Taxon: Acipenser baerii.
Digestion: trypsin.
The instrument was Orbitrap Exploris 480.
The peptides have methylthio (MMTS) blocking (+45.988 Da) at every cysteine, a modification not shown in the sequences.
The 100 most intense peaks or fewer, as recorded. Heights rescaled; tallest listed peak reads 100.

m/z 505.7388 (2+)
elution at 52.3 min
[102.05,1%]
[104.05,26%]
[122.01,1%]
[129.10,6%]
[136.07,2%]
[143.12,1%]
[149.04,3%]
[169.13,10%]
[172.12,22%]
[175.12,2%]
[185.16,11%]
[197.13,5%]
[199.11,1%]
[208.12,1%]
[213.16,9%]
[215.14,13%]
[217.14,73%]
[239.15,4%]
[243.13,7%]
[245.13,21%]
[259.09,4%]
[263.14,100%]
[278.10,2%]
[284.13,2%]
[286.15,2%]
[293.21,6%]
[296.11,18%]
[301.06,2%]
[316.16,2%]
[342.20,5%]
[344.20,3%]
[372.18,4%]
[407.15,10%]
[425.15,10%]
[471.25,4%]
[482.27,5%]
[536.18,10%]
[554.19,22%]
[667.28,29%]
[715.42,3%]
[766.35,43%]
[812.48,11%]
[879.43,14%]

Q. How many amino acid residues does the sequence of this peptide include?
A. Length: 8 residues.

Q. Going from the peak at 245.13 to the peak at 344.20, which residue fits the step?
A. The residue mass of valine (V) is 99.07, which matches the gap of 99.07.

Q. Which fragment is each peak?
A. imm. E = 102.05; imm. M = 104.05; y1-18 = 129.10; internal-LV-28 = 185.16; internal-LV = 213.16; internal-IE-28 = 215.14; a2 = 217.14; internal-IE = 243.13; b2 = 245.13; internal-EE = 259.09; y2-18 = 278.10; y2 = 296.11; internal-VIE = 342.20; b3 = 344.20; internal-IEE = 372.18; y3-18 = 407.15; y3 = 425.15; internal-VIEE = 471.25; y4-18 = 536.18; y4 = 554.19; y5 = 667.28; y6 = 766.35; y7 = 879.43

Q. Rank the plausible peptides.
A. MLVIEECK (prob. 99%)